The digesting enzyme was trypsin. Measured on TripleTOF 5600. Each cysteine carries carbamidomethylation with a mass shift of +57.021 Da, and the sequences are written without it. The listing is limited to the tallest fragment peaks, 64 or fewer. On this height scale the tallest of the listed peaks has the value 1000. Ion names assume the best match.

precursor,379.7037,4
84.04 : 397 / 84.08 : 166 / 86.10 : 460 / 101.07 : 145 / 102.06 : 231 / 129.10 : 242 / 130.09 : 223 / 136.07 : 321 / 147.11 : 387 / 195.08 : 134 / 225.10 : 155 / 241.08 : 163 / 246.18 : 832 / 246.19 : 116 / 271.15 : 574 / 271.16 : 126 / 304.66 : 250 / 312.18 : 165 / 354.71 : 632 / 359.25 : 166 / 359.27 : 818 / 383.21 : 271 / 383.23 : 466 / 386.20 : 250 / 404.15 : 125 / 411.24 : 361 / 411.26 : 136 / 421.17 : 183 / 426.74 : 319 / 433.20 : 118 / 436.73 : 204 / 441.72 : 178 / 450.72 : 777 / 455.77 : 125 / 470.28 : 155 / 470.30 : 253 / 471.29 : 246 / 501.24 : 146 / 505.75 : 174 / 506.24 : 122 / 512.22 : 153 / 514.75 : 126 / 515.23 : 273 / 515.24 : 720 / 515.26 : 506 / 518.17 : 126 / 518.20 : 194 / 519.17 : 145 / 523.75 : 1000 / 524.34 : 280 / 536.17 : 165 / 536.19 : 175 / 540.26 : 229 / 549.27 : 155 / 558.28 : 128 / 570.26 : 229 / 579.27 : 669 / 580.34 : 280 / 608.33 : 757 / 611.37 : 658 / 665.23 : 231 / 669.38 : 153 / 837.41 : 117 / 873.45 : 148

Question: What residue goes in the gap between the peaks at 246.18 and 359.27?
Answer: Taking the difference yields 113.09, in agreement with leucine or isoleucine (L/I), residue mass 113.08.

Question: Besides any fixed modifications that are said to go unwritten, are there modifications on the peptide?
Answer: Negative.

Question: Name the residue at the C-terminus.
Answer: Lysine (K).

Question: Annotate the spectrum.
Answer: [(147.11, "y1 +K"), (246.18, "y2 +V"), (359.27, "y3 +L"), (271.15, "b2 +RN"), (608.33, "b5 +ISH"), (304.66, "b5^2+"), (386.20, "b6^2+ +Y"), (450.72, "b7^2+ +E"), (515.24, "b8^2+ +E"), (579.27, "b9^2+ +Q"), (130.09, "y1-NH3"), (470.30, "y4-NH3"), (514.75, "y8-NH3^2+"), (558.28, "y9-NH3^2+"), (441.72, "b7-H2O^2+"), (506.24, "b8-H2O^2+"), (570.26, "b9-H2O^2+"), (225.10, "internal SH"), (84.04, "Imm-E-H2O"), (84.08, "Imm-K-NH3"), (86.10, "Imm-L/I"), (101.07, "Imm-Q"), (102.06, "Imm-E"), (136.07, "Imm-Y")]

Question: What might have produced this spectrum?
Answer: RNISHYEEQLVK 99%

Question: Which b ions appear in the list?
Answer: b2, b5, b6, b7, b8 and b9.

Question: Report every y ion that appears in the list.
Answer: y1, y2 and y3.